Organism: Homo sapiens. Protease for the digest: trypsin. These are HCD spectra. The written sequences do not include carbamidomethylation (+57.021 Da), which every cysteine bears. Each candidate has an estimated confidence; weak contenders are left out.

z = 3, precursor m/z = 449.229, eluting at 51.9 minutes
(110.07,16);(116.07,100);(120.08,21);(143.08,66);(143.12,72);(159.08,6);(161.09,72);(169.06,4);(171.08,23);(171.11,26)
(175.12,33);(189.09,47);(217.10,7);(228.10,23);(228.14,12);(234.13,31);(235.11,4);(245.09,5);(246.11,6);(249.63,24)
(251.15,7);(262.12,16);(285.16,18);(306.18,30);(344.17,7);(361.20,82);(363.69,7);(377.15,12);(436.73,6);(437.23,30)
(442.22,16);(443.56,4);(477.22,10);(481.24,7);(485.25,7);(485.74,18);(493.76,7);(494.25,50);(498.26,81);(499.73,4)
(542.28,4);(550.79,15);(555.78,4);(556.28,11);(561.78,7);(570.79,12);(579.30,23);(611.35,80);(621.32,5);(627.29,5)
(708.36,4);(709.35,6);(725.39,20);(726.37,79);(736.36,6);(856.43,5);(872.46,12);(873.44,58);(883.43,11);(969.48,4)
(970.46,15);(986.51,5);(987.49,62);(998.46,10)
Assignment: STGLNFN[+0.9840]LHWR
Probability correct: 98%
Mods: deamidation on N7; Elemental formula: C61H88N18O17; Bonds covered: 9 of 10; Neutral mass: 1344.665 Da; Order not shown by the fragments: S1-T2
Interpreted peaks: 110.07 is immonium H | 120.08 is immonium F | 143.12 is internal GL-CO | 159.08 is internal TG | 161.09 is a2 | 171.08 is b2-H2O | 171.11 is internal GL | 175.12 is y1 | 189.09 is b2 | 228.10 is b3-H2O | 228.14 is internal LN | 234.13 is internal NF-CO | 246.11 is b3 | 249.63 is y3 2+ | 251.15 is internal LH | 262.12 is internal NF | 285.16 is internal GLN | 306.18 is y4 2+ | 344.17 is y2-NH3 | 361.20 is y2 | 363.69 is y5 2+ | 377.15 is internal NFN[+0.9840] | 437.23 is y6 2+ | 481.24 is y3-NH3 | 485.74 is y7-NH3 2+ | 494.25 is y7 2+ | 498.26 is y3 | 542.28 is y8-NH3 2+ | 550.79 is y8 2+ | 570.79 is y9-NH3 2+ | 579.30 is y9 2+ | 611.35 is y4 | 709.35 is y5-NH3 | 726.37 is y5 | 873.44 is y6 | 970.46 is y7-NH3 | 987.49 is y7